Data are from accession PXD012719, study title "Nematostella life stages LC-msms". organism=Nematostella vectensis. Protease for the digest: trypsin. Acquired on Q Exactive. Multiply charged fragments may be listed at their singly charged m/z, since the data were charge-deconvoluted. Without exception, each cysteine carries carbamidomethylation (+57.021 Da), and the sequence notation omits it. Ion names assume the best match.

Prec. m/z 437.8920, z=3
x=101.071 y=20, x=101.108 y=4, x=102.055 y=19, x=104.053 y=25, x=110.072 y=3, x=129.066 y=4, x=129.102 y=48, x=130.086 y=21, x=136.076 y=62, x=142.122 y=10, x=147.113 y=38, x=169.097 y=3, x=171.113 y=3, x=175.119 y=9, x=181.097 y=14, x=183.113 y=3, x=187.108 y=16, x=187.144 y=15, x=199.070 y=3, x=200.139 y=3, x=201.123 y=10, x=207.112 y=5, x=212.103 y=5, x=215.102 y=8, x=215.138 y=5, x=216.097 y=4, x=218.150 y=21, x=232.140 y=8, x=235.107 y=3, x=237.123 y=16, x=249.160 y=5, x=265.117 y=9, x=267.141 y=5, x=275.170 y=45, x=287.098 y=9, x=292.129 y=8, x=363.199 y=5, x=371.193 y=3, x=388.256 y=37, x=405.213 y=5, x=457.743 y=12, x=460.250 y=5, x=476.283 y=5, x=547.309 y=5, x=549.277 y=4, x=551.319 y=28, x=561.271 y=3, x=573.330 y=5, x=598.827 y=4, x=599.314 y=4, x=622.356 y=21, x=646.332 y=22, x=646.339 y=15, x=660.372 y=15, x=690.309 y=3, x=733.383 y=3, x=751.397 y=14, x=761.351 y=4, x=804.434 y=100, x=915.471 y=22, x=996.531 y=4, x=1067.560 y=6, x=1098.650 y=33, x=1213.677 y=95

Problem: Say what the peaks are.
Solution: 147.113 -> y1+ +K; 218.150 -> y2+ +A; 275.170 -> y3+ +G; 388.256 -> y4+ +L; 551.319 -> y5+ +Y; 622.356 -> y6+ +A; 751.397 -> y7+ +E; 561.271 -> b5+; 690.309 -> b6+ +E; 761.351 -> b7+ +A; 129.102 -> y1-H2O+; 130.086 -> y1-NH3+; 200.139 -> y2-H2O+; 201.123 -> y2-NH3+; 733.383 -> y7-H2O+; 101.071 -> internal GA-CO; 129.066 -> internal GA; 171.113 -> internal LG; 207.112 -> internal AY-CO; 235.107 -> internal AY; 405.213 -> internal AYLG; 101.108 -> Imm-K; 102.055 -> Imm-E; 104.053 -> Imm-M; 136.076 -> Imm-Y

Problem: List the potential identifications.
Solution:
  MKETAEAYLGAK (confidence 0.99)

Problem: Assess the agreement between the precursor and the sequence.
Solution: Calculated m/z: 437.8920; error: +0.1 ppm.

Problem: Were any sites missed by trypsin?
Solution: 1 missed: after K2.